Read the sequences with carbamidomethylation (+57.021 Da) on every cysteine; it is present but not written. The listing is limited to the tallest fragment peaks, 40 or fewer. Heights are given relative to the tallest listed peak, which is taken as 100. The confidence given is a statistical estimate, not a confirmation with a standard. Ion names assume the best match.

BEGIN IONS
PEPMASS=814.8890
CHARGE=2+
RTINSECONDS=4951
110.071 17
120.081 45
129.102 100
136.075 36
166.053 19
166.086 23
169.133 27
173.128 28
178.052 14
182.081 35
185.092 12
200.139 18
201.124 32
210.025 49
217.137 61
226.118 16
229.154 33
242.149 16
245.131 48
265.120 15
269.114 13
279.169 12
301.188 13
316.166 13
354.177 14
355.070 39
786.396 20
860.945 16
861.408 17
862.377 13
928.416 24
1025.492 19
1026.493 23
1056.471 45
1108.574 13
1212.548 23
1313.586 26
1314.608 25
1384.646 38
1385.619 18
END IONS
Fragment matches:
ion	m/z
imm F	120.081
y1	166.086
a2	217.137
b2	245.131
b3	316.166
y7	928.416
y8	1056.471
y10	1212.548
y12	1384.646
Interpretation: IMATGVQDFNRTEF (confidence 90%)
Monoisotopic mass: 1627.7664 Da; Matched intensity: 30%; Cleavages seen: 6 of 13; Taxon: Homo sapiens; Residues whose order the peaks leave open: I1-M2, G5-V6, D8-E13

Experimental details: The sample comes from Homo sapiens. Recorded for this sample: material: prefrontal cortex, sarkosyl-insoluble filament extract; clinical group: FTLD-TDP type C; extract: sarkosyl-insoluble, chymotrypsin digest; fraction: 4. Proteins were proteolysed with chymotrypsin. Acquisition: HCD on Q Exactive Plus.